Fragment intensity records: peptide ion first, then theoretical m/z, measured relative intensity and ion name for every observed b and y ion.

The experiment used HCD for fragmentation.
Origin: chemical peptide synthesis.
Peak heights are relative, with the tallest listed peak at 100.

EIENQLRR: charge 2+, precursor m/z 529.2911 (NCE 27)
<pre>
1) 464.770 100 [y7++]
2) 343.706 96 [y5++]
3) 175.119 58 [y1]
4) 883.463 43 [b7]
5) 243.134 15 [b2]
6) 408.228 13 [y6++]
7) 815.448 6 [y6]
8) 686.406 4 [y5]
9) 286.685 3 [y4++]
10) 372.177 3 [b3]
11) 444.304 3 [y3]
12) 614.278 3 [b5]
13) 331.220 2 [y2]
</pre>

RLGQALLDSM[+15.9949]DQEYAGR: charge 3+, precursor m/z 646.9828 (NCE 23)
<pre>
1) 639.394 100 [b6]
2) 838.369 60 [y7]
3) 466.241 58 [y4]
4) 526.310 58 [b5]
5) 595.283 58 [y5]
6) 752.478 53 [b7]
7) 867.505 48 [b8]
8) 303.178 36 [y3]
9) 232.140 34 [y2]
10) 737.354 34 [b13++]
11) 723.342 33 [y6]
12) 1187.463 25 [y10]
13) 954.537 24 [b9]
14) 536.722 21 [y9++]
15) 493.206 20 [y8++]
16) 320.200 18 [b6++]
17) 477.772 14 [b9++]
18) 985.404 14 [y8]
19) 1072.436 14 [y9]
20) 175.119 13 [y1]
21) 376.742 13 [b7++]
22) 434.256 13 [b8++]
23) 455.272 13 [b4]
24) 594.235 13 [y10++]
25) 608.803 13 [b11++]
26) 672.832 11 [b12++]
27) 650.777 8 [y11++]
28) 818.885 8 [b14++]
29) 1101.572 8 [b10]
30) 1216.599 8 [b11]
31) 1300.547 8 [y11]
32) 551.290 7 [b10++]
33) 707.319 6 [y12++]
34) 263.658 5 [b5++]
35) 419.688 5 [y7++]
36) 854.404 5 [b15++]
37) 228.140 4 [b4++]
38) 270.192 4 [b2]
</pre>

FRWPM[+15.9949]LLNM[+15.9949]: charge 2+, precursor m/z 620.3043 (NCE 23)
<pre>
1) 960.512 100 [b7]
2) 280.096 84 [y2]
3) 166.053 55 [y1]
4) 1074.555 47 [b8]
5) 847.428 29 [b6]
6) 734.344 26 [b5]
7) 304.177 22 [b2]
8) 393.180 20 [y3]
9) 490.256 12 [b3]
10) 537.781 11 [b8++]
11) 750.352 11 [y6]
12) 936.432 11 [y7]
13) 480.760 10 [b7++]
14) 506.264 10 [y4]
15) 424.218 3 [b6++]
</pre>

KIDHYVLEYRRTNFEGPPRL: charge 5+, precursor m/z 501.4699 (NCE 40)
<pre>
1) 539.330 100 [y5]
2) 670.690 90 [y16+++]
3) 502.604 83 [y12+++]
4) 616.336 81 [y15+++]
5) 385.256 62 [y3]
6) 545.618 60 [y13+++]
7) 465.246 52 [y8++]
8) 583.313 43 [y14+++]
9) 494.272 36 [b4]
10) 716.376 26 [y17+++]
11) 482.309 24 [y4]
12) 754.719 19 [y18+++]
13) 668.373 17 [y6]
14) 132.102 14 [y1]
15) 739.380 10 [b18+++]
16) 815.441 10 [y7]
17) 241.658 7 [y4++]
18) 357.213 7 [b3]
19) 657.336 7 [b5]
20) 756.404 7 [b6]
21) 791.413 7 [b19+++]
22) 242.186 5 [b2]
23) 247.640 5 [b4++]
24) 288.203 5 [y2]
25) 659.351 5 [b10++]
26) 874.466 5 [y14++]
27) 929.484 5 [y8]
28) 593.820 2 [y10++]
</pre>

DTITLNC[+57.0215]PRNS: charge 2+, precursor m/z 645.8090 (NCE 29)
<pre>
1) 961.452 100 [y8]
2) 747.320 92 [y6]
3) 860.404 56 [y7]
4) 473.247 42 [y4]
5) 633.277 37 [y5]
6) 217.082 29 [b2]
7) 431.214 24 [b4]
8) 330.166 12 [b3]
9) 1074.536 11 [y9]
10) 481.230 5 [y8++]
11) 537.772 5 [y9++]
12) 430.706 3 [y7++]
13) 544.298 3 [b5]
14) 818.371 3 [b7]
15) 106.050 2 [y1]
16) 374.164 2 [y6++]
17) 376.194 2 [y3]
18) 220.093 1 [y2]
19) 658.341 1 [b6]
</pre>

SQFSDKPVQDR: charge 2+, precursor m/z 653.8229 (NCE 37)
<pre>
1) 614.326 100 [y5]
2) 216.098 85 [b2]
3) 742.421 54 [y6]
4) 944.480 42 [y8]
5) 1091.548 42 [y9]
6) 175.119 34 [y1]
7) 857.448 17 [y7]
8) 546.278 10 [y9++]
9) 363.166 9 [b3]
10) 517.273 7 [y4]
11) 371.714 6 [y6++]
12) 472.743 6 [y8++]
13) 418.204 5 [y3]
14) 290.146 4 [y2]
15) 610.307 2 [y10++]
</pre>

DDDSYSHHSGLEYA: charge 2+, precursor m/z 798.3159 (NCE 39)
<pre>
1) 231.061 100 [b2]
2) 346.088 60 [b3]
3) 253.118 56 [y2]
4) 551.197 36 [b10++]
5) 433.120 32 [b4]
6) 820.274 22 [b7]
7) 957.333 19 [b8]
8) 1101.387 19 [b10]
9) 1044.365 10 [b9]
10) 607.739 9 [b11++]
11) 776.357 8 [y7]
12) 522.686 7 [b9++]
13) 479.170 6 [b8++]
14) 1214.471 6 [b11]
15) 683.216 5 [b6]
16) 1000.448 5 [y9]
</pre>

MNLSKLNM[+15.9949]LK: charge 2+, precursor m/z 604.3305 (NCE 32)
<pre>
1) 246.091 100 [b2]
2) 849.486 43 [y7]
3) 538.810 29 [y9++]
4) 634.359 26 [y5]
5) 147.113 22 [y1]
6) 962.570 20 [y8]
7) 481.789 19 [y8++]
8) 359.175 18 [b3]
9) 521.275 18 [y4]
10) 762.454 16 [y6]
11) 260.197 10 [y2]
12) 425.247 8 [y7++]
13) 1076.613 7 [y9]
14) 407.232 5 [y3]
15) 446.207 5 [b4]
16) 687.386 4 [b6]
17) 948.464 4 [b8]
18) 381.731 3 [y6++]
19) 474.736 2 [b8++]
20) 574.302 2 [b5]
21) 801.429 2 [b7]
22) 1061.548 2 [b9]
</pre>